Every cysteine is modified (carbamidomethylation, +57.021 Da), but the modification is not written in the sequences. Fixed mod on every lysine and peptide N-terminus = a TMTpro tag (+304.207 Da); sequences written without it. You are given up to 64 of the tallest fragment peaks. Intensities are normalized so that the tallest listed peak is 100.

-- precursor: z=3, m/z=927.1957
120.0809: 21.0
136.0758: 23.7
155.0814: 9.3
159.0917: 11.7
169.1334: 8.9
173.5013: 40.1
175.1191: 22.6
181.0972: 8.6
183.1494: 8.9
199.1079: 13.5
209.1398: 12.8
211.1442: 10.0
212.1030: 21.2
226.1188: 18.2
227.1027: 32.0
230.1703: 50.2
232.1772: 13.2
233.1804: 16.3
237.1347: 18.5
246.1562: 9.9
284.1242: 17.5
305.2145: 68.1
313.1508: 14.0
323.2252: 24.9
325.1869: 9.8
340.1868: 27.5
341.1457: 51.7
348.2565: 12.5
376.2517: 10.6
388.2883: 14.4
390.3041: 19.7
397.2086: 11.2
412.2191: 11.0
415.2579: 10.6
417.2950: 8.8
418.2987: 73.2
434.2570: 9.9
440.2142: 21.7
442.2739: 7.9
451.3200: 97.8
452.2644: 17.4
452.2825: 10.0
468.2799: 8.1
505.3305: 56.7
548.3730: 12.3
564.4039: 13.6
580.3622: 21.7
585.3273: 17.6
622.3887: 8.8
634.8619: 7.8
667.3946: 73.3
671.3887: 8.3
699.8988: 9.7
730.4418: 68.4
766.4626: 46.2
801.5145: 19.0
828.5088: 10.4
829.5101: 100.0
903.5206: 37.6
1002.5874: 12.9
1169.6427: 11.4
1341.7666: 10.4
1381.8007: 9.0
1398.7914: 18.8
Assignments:
- 155.0814: int(GP)
- 199.1079: int(PE-CO)
- 209.1398: int(VH-CO)
- 212.1030: int(PN)
- 226.1188: int(PQ)
- 227.1027: int(PE)
- 237.1347: int(VH)
- 284.1242: int(GPE)
- 305.2145: tag ion
- 313.1508: int(SPQ)
- 325.1869: int(PQV)
- 340.1868: int(PEL)
- 341.1457: int(PNE)
- 390.3041: a1
- 397.2086: int(LGPE)
- 412.2191: int(SPQV)
- 418.2987: b1
- 440.2142: int(VPNE)
- 451.3200: y1
- 452.2644: y5++
- 505.3305: b2
- 580.3622: y2
- 667.3946: y3
- 671.3887: y9++
- 699.8988: y10++
- 730.4418: b4
- 766.4626: y4
- 801.5145: a5
- 829.5101: b5
- 903.5206: y5
- 1002.5874: y6
- 1169.6427: b8
- 1341.7666: y9
- 1381.8007: b10
- 1398.7914: y10
Best candidate: ISPQVPNEVLGPELVHVSEK
Conf.: high
Modifications: only the fixed ones; Chemical formula: C113[13C]14H209N27[15N]4O37; Monoisotopic mass: 2778.5777 Da; Precursor error: -4.5 ppm; Explained intensity: 71%; Bond coverage: 13 of 19; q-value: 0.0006; Protein match: Disks large homolog 1 (Dlg1, Q62696); Location: 121-140; Taxon: Rattus norvegicus; Stretches of unproven order: P3-Q4, P6-E8, V9-L10, P12-L14

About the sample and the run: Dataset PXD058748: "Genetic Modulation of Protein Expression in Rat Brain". The analysed material came from Rattus norvegicus. Sample conditions: material: whole brain. Digestion: trypsin. Recorded with HCD fragmentation (instrument: Orbitrap Fusion).